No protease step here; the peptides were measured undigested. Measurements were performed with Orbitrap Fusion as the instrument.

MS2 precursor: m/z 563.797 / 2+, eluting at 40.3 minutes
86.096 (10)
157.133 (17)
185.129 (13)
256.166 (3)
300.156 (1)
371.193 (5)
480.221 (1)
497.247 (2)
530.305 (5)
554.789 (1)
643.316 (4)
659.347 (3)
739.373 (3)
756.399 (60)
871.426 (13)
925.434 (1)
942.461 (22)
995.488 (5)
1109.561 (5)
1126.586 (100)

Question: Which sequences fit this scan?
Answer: ALADPENRQL
Conf.: 0.99
Also possible: none close

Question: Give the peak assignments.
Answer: 1126.586: p | 756.399: y6 | 942.461: y8 | 157.133: a2 | 185.129: b2 | 871.426: y7 | 86.096: imm. L/I | 530.305: y4 | 371.193: b4 | 995.488: b9 | 739.373: y6-NH3 | 659.347: y5 | 256.166: b3 | 497.247: int PENR | 554.789: p-H2O 2+ | 925.434: y8-NH3 | 300.156: int LAD

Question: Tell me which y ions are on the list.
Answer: y4, y5, y6, y7 and y8.

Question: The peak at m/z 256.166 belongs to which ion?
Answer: You are looking at b3 at m/z 256.166, which corresponds to the first 3 residues (ALA), charge 1+.

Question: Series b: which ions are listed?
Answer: b2, b3, b4 and b9.

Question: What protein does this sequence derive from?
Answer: Beta-1-syntrophin (SNTB1, Q13884), residues 256 to 265.